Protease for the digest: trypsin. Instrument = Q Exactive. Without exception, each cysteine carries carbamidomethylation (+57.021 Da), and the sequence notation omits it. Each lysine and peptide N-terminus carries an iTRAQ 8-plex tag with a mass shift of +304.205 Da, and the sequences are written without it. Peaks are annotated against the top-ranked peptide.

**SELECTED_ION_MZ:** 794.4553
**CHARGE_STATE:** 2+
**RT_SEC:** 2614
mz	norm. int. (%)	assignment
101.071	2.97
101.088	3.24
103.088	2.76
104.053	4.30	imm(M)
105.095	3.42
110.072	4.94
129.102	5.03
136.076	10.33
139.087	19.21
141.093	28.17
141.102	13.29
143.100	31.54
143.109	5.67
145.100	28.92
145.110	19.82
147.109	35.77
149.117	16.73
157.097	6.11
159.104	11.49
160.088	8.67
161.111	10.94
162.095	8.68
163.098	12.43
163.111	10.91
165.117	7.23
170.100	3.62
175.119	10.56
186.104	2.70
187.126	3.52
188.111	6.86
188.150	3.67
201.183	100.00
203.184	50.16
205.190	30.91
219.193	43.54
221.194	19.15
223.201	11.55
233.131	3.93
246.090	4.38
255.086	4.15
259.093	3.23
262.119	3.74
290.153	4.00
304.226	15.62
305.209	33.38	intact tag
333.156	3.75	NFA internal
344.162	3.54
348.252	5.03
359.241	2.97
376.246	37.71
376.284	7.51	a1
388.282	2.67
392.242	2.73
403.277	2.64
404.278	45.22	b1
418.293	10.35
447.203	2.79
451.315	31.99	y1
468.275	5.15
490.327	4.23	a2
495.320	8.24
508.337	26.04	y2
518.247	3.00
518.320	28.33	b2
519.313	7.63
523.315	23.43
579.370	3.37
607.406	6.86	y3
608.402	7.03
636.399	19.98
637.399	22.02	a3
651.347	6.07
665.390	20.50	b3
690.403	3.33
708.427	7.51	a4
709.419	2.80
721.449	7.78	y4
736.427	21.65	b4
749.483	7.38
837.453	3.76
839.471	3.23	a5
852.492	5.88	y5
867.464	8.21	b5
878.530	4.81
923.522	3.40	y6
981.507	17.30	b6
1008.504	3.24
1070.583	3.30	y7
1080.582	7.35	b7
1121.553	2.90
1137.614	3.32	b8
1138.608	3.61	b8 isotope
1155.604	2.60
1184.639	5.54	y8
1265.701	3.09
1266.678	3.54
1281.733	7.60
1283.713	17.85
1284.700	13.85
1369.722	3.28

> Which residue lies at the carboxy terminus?
K, that is, lysine.

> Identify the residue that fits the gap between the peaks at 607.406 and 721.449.
gap=114.043; residue=asparagine (N); residue mass=114.043

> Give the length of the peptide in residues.
Length: 9 residues.

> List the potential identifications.
VNFAMNVGK (0.99)

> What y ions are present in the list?
y1, y2, y3, y4, y5, y6, y7 and y8.

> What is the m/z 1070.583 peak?
m/z 1070.583 is identified as y7, representing the last 7 residues (FAMNVGK), charge 1+.